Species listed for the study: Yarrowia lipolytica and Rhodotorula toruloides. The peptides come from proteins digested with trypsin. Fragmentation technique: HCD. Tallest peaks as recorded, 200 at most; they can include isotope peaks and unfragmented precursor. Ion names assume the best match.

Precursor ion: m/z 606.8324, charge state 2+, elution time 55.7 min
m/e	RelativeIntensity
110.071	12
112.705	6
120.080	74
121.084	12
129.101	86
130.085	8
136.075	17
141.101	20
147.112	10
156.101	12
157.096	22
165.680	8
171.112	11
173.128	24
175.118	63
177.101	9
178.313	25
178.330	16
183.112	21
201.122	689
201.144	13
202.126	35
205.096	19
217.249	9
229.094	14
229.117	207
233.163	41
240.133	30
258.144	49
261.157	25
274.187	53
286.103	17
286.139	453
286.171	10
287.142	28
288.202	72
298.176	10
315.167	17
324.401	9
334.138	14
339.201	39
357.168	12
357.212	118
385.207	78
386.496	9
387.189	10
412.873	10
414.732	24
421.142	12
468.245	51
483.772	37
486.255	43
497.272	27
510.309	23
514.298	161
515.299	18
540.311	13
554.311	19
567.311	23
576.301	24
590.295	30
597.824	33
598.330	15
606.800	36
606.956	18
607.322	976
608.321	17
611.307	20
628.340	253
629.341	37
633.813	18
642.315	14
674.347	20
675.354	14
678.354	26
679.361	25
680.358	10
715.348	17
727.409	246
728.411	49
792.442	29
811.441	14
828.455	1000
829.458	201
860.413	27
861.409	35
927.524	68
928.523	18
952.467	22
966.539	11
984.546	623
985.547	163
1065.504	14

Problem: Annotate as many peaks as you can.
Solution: 175.118 -> y1, 288.202 -> y2, 514.298 -> y4, 628.340 -> y5, 727.409 -> y6, 828.455 -> y7, 414.732 -> y7++, 927.524 -> y8, 984.546 -> y9, 229.117 -> b2, 286.139 -> b3, 385.207 -> b4, 486.255 -> b5, 497.272 -> y4-NH3, 966.539 -> y9-H2O, 483.772 -> y9-H2O++, 540.311 -> y10-H2O++, 468.245 -> b5-H2O, 567.311 -> b6-H2O, 201.122 -> a2, 258.144 -> a3, 357.212 -> a4, 597.824 -> p-H2O++, 129.101 -> int. GV-CO, 157.096 -> int. GV, 171.112 -> int. IG, 315.167 -> int. TVN, 202.126 -> a2 isotope, 287.142 -> b3 isotope, 515.299 -> y4 isotope, 598.330 -> p-H2O++ isotope, 629.341 -> y5 isotope, 728.411 -> y6 isotope, 829.458 -> y7 isotope, 928.523 -> y8 isotope, 985.547 -> y9 isotope

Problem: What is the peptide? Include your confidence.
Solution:
1. DIGVTVNPELR: 99%

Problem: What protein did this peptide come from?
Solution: ubiquitinyl hydrolase 1 (FGENESH: predicted gene_7.201, A0A0K3CHG9, Rhodotorula toruloides), residues 746 to 756.

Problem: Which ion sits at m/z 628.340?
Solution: For m/z 628.340, the assignment is y5: the last 5 residues (NPELR), charge 1+.

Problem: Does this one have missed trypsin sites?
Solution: Count: 0.